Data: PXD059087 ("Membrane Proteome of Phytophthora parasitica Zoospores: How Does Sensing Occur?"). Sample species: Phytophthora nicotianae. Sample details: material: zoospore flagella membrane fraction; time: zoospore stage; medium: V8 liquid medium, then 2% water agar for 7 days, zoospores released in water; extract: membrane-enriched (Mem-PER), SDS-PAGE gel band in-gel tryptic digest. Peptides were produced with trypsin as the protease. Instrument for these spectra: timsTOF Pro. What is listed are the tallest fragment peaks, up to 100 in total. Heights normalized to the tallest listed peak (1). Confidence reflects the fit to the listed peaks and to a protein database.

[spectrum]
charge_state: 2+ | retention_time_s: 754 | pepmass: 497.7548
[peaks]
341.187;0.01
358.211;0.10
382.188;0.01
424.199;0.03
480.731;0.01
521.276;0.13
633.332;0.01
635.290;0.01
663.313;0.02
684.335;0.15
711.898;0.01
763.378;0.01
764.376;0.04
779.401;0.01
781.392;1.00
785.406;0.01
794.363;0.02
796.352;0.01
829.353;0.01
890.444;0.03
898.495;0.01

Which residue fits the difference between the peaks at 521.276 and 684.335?
That is a gap of 163.059, so it matches tyrosine (Y) (residue mass 163.063).

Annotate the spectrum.
358.21: y(3), 521.28: y(4), 684.34: y(5), 781.39: y(6), 341.19: y(3)-NH3, 764.38: y(6)-NH3

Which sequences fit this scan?
1) NVPYYPNK - firm, 99%

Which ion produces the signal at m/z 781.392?
The m/z 781.392 peak is y(6), meaning the last 6 residues (PYYPNK), charge 1+.

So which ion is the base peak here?
Peak at m/z 781.392, assigned y(6): the last 6 residues (PYYPNK), charge 1+.

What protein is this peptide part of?
NADH dehydrogenase [ubiquinone] 1 alpha subcomplex subunit 12 (AM587_10006796, W2LRD3), residues 153 to 160.